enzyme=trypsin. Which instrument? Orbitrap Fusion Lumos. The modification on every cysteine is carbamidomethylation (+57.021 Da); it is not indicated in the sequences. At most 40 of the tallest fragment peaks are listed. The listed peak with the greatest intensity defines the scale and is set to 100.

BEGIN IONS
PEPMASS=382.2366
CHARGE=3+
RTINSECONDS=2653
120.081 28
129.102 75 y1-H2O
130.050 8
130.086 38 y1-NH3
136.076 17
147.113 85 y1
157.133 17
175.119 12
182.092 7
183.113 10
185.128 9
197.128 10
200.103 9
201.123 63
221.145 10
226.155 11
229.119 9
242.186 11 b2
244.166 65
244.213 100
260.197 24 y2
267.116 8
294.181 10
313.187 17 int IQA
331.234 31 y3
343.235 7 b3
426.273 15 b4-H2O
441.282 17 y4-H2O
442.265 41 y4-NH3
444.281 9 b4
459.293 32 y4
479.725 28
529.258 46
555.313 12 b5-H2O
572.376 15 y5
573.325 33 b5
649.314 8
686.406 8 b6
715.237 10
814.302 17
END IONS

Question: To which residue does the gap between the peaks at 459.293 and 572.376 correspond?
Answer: The separation is 113.083, consistent with leucine or isoleucine (L/I) at residue mass 113.084.

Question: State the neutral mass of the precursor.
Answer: With 1.00728 as the proton mass, (m/z − 1.00728) × 3 = 1143.688 Da.

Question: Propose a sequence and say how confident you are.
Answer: KLTTEIQALK - very high, 99%

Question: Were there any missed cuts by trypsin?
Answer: The peptide has 1, after K1.

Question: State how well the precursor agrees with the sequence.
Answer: Taking 382.2361 as the calculated m/z, the error equals +1.4 ppm.

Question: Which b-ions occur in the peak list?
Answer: b2, b3, b4, b5 and b6.

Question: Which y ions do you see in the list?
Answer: y1, y2, y3, y4 and y5.